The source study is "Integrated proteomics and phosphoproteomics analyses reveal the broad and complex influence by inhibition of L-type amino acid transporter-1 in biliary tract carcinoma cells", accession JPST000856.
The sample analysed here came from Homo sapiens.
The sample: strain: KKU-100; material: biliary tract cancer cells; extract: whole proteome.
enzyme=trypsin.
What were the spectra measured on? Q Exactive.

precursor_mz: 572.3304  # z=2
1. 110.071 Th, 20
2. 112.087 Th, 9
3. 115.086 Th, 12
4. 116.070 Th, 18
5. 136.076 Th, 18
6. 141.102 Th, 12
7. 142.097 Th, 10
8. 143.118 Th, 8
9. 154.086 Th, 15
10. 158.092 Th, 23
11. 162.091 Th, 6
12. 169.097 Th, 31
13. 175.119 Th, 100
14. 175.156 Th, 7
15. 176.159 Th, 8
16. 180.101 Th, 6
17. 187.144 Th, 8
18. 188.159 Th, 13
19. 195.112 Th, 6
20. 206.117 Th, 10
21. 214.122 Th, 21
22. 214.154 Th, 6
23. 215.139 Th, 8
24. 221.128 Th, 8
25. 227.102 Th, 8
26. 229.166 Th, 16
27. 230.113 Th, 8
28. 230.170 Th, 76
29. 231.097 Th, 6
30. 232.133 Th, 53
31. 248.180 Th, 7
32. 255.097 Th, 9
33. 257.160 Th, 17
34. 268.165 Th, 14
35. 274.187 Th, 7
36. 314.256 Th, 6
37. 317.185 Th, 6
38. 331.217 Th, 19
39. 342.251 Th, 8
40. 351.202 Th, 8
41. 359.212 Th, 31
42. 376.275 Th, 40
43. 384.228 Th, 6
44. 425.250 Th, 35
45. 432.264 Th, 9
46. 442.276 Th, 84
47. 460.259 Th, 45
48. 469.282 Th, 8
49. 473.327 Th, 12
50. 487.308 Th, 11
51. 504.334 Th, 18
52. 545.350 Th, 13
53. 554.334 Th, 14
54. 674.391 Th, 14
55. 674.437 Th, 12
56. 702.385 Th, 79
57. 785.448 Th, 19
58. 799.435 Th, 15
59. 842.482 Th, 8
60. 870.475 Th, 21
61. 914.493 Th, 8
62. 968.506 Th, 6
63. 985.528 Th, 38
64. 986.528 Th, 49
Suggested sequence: (+229.16)-ETIEPAVR [98%]
Mods: a TMT 6/10/11-plex tag on the N-terminus
Chemical formula: C47[13C]4H87N12[15N]O16
Monoisotopic mass: 1142.6498 Da
Bond coverage: 6 of 7
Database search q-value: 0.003
From protein: Extended synaptotagmin-2 (ESYT2, A0FGR8)
Residues: 219-226
Measured neutral mass: 1142.646 Da
Marked peaks:
175.119: y1
274.187: y2
442.276: y4
785.448: y7
359.212: b1
460.259: b2
702.385: b4
799.435: b5
870.475: b6
158.092: y1-NH3
257.160: y2-NH3
425.250: y4-NH3
331.217: a1
432.264: a2
545.350: a3
674.391: a4
842.482: a6
141.102: int. PA-CO
169.097: int. PA
187.144: int. TI-CO
215.139: int. TI
227.102: int. EP
268.165: int. PAV
112.087: imm. R-NH3
230.170: cleaved tag